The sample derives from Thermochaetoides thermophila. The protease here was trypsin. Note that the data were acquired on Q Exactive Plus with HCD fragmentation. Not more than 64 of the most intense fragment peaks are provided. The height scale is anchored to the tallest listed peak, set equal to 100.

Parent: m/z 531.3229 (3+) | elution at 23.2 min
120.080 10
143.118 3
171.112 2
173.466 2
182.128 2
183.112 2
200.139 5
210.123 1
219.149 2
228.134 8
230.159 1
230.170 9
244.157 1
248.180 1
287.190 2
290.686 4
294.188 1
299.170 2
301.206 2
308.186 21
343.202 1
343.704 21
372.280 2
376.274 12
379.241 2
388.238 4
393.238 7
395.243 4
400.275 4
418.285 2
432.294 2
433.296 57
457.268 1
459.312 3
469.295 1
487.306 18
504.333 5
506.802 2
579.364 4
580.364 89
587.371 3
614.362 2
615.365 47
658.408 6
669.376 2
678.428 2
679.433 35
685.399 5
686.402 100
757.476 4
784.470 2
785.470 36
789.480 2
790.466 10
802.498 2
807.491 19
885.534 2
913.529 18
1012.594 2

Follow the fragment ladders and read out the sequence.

Given a precursor m/z of 531.3229 and a charge of 3+, the neutral mass equals 1590.947 Da.

Beginning at water plus a proton (19.018), read the y ions from the C-terminus:
y1 376.274: +357.256 = K(+229.16)
y2 433.296: +57.022 = G
y3 580.364: +147.068 = F
y4 679.433: +99.069 = V
y5 807.491: +128.058 = Q
Difference between MH+ and the last y ion: 784.46 = a gap, not read here

The b series is read from the N-terminus and starts from a proton (1.007):
b1 301.206: +300.199 = A with the terminal +229.16
b2 388.238: +87.032 = S
b3 487.306: +99.068 = V
b4 615.365: +128.059 = Q
b5 686.402: +71.037 = A
b6 785.470: +99.068 = V
b7 913.529: +128.059 = Q
b8 1012.594: +99.065 = V
What is left from the last b ion to MH+ less water: 561.35 = a gap, not read here

The spectrum is assigned to [+229.1629]-ASVQAVQVFGK[+229.1629], calculated mass 1590.950 Da.

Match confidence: 0.99
Annotated peaks: immonium F = 120.080, int. AV-CO = 143.118, int. AV = 171.112, int. VQ-CO = 200.139, int. VQ = 228.134, whole tag = 230.170, y3^2+ = 290.686, int. VQA = 299.170, b1 = 301.206, y1 = 376.274, b2 = 388.238, y2 = 433.296, a3 = 459.312, b3-H2O = 469.295, b3 = 487.306, y3 = 580.364, a4 = 587.371, b4 = 615.365, a5 = 658.408, b5-NH3 = 669.376, y4 = 679.433, b5 = 686.402, a6 = 757.476, b6 = 785.470, y5-NH3 = 790.466, y5 = 807.491, a7 = 885.534, b7 = 913.529, b8 = 1012.594